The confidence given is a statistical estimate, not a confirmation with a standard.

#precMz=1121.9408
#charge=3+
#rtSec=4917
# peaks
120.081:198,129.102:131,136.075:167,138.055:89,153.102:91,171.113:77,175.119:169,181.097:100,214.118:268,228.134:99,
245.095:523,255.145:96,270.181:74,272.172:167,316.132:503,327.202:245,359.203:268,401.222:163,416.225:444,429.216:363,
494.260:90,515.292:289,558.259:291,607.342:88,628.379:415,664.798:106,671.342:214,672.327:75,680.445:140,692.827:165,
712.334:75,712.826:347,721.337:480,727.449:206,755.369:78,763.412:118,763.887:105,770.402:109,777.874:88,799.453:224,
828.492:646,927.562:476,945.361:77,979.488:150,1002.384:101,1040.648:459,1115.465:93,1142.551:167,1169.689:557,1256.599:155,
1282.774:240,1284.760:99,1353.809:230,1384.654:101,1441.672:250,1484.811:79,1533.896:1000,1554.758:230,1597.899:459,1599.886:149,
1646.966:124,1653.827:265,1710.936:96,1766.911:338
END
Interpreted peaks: 1533.896 -> y15-CH4SO | 828.492 -> y8 | 1169.689 -> y11 | 245.095 -> int PM(+15.99) | 316.132 -> int PM(+15.99)A | 721.337 -> b13 2+ | 927.562 -> y9 | 1040.648 -> y10 | 1597.899 -> y15 | 416.225 -> y4 | 628.379 -> y6 | 429.216 -> int LPM(+15.99)A | 712.826 -> b13-NH3 2+ | 1766.911 -> b16 | 558.259 -> int PM(+15.99)ALE | 515.292 -> y5 | 359.203 -> y3 | 214.118 -> b2 | 1653.827 -> b15 | 1441.672 -> b13 | 327.202 -> b3 | 1282.774 -> y12 | 1353.809 -> y13 | 1554.758 -> b14 | 799.453 -> y15 2+ | 671.342 -> int PM(+15.99)ALEL | 727.449 -> y7 | 175.119 -> y1 | 1142.551 -> b10 | 136.075 -> imm. Y | 272.172 -> y2 | 692.827 -> b12 2+ | 1256.599 -> b11 | 979.488 -> b9 | 763.412 -> b7 | 1384.654 -> b12 | 228.134 -> int NL | 255.145 -> y2-NH3 | 777.874 -> b14 2+ | 171.113 -> int IG | 712.334 -> b13-H2O 2+ | 270.181 -> int GLV
Leading candidate: VNLIGEHTDYNQGLVLPM(+15.99)ALELVTVLVGSPR (near certain)
PTMs: oxidation on M18; Mass error: +2.9 ppm; Backbone bonds with an ion: 24 of 30; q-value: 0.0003; Observed mass: 3362.801 Da; Stretches of unproven order: V1-N2, I4-H7, T8-D9, P17-M18

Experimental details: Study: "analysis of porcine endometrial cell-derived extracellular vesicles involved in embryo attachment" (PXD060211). The analysed material came from Sus scrofa domesticus. Digest: trypsin. MS used: Q Exactive.